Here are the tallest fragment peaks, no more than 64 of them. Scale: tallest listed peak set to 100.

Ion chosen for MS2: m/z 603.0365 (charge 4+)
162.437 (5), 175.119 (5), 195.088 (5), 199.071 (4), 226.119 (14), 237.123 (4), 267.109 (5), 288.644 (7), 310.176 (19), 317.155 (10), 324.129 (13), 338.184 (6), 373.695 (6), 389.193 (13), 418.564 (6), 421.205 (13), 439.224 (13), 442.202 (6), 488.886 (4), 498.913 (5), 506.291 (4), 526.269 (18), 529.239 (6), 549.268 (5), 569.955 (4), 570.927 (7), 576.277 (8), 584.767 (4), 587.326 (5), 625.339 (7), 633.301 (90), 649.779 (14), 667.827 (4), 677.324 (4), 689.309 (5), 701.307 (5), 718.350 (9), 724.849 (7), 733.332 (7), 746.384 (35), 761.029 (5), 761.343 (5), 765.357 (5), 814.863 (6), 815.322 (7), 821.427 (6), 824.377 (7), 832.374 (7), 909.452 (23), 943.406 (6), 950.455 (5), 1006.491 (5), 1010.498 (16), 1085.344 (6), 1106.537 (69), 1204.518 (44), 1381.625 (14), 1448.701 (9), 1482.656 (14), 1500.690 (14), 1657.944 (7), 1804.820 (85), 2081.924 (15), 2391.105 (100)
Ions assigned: y(5) = 633.301, y(6) = 746.384, y(7) = 909.452, y(2) = 310.176, y(13)^3 = 526.269, y(8) = 1010.498, b(18)-H2O = 2081.924, b(13)-H2O = 1482.656, b(13) = 1500.690, b(12)-H2O = 1381.625, int PQ = 226.119, y(3) = 439.224, int GHE = 324.129, y(3)-H2O = 421.205, y(5)^2 = 317.155, y(12) = 1448.701, y(4) = 576.277, b(14)^2 = 832.374, y(4)^2 = 288.644, y(12)^2 = 724.849, b(8)-H2O = 943.406, y(6)^2 = 373.695, int HE = 267.109, int GH = 195.088, b(2)-H2O = 199.071, y(11)-NH3^2 = 667.827, b(10)-H2O^2 = 584.767
ID: ESEDKEDKPQNVTYLGHEYK
Conf.: 0.90
Modifications: none | Error: +1.5 ppm | Explained intensity: 44% | Bond coverage: 9 of 19 | Protein: LOW QUALITY PROTEIN: microtubule-associated protein 1A-like (LOC113106275, A0A6P6PRR7) | Neutral mass: 2408.117 Da | Order taken from the database: E1-D7, P9-V12, Y19-K20

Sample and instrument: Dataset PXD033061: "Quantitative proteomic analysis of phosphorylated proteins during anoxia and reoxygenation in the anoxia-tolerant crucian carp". Sample source (organism): Carassius carassius. Conditions of this sample: material: brain; extract: phosphopeptides (TiO2 enrichment). The digestion used trypsin. The instrument was Q Exactive.